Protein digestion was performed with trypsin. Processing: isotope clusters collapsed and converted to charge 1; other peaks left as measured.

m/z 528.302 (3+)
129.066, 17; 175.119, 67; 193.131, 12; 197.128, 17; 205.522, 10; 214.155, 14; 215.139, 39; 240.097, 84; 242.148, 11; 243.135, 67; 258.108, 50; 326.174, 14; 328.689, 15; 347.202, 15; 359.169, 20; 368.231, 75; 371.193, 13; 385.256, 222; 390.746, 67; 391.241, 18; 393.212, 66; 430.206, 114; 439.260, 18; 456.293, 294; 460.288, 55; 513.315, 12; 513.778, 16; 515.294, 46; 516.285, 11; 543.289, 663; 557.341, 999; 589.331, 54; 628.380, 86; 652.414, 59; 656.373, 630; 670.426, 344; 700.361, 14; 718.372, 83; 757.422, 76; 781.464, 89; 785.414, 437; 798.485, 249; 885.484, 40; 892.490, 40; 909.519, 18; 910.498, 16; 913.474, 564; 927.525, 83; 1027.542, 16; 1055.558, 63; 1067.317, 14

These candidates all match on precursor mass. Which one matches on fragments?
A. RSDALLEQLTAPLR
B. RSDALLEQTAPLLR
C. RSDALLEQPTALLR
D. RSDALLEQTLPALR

Option A. Count the b and y ions that match: 17 for A, 12 for B, 12 for C and 13 for D.

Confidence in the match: 0.99
Matched peaks: 175.119: y1; 193.131: y3 2+; 197.128: int(LT-H2O); 214.155: int(QL-CO); 215.139: int(LT); 240.097: int(EQ-H2O); 242.148: int(QL); 243.135: int(LE); 258.108: int(EQ); 328.689: b6 2+; 359.169: b3; 368.231: y3-NH3; 371.193: int(LEQ); 385.256: y3; 393.212: b7 2+; 430.206: b4; 456.293: y4; 513.778: b9 2+; 515.294: a5; 543.289: b5; 557.341: y5; 628.380: a6; 652.414: y6-H2O; 656.373: b6; 670.426: y6; 757.422: a7; 781.464: y7-NH3; 785.414: b7; 798.485: y7; 885.484: a8; 909.519: y8-H2O; 910.498: y8-NH3; 913.474: b8; 927.525: y8